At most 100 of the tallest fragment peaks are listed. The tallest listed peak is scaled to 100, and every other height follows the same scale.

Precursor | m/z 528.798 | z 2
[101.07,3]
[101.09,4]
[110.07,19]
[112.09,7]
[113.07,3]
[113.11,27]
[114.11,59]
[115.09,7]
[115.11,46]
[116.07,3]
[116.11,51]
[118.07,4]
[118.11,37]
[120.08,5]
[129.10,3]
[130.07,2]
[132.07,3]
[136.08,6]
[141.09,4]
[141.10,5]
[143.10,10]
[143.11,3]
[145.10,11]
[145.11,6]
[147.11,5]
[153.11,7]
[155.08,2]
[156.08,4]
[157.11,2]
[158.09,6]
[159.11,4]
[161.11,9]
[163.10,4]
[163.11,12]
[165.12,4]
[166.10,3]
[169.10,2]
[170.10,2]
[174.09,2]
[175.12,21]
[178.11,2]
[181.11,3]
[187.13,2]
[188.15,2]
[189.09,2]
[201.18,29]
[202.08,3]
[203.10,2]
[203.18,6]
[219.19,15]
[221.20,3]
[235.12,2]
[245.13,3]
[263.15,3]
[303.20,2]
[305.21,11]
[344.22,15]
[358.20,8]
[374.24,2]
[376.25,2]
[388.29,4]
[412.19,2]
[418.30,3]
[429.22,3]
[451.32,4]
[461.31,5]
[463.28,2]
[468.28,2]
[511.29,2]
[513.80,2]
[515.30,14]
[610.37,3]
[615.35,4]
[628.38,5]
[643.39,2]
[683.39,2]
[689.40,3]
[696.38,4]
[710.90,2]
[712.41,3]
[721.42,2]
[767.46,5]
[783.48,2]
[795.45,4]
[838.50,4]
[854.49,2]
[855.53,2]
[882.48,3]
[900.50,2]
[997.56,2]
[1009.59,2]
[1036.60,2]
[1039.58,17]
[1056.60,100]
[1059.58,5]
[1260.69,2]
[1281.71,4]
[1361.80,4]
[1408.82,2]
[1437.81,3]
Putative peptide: NSARLPGVSR, 0.90
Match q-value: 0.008; Neutral mass: 1055.581 Da
Interpreted peaks: 112.09 (imm(R-17)); 157.11 (y1-18); 158.09 (y1-17); 174.09 (a2); 175.12 (y1); 202.08 (b2); 245.13 (a3); 263.15 (b5-17^2); 412.19 (b4-17); 429.22 (b4); 515.30 (y5); 610.37 (y6-18); 628.38 (y6); 696.38 (b7); 767.46 (y7-17); 795.45 (b8); 838.50 (y8-17); 854.49 (a9); 882.48 (b9); 1056.60 (p)

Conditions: Origin (species): Homo sapiens. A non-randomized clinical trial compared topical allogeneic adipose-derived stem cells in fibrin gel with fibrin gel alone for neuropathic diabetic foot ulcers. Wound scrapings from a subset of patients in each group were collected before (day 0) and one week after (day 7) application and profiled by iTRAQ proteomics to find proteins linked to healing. Cleaved with trypsin. The spectra were recorded on Q Exactive. Fragment peaks have been charge-reduced to 1+ wherever their charge could be determined.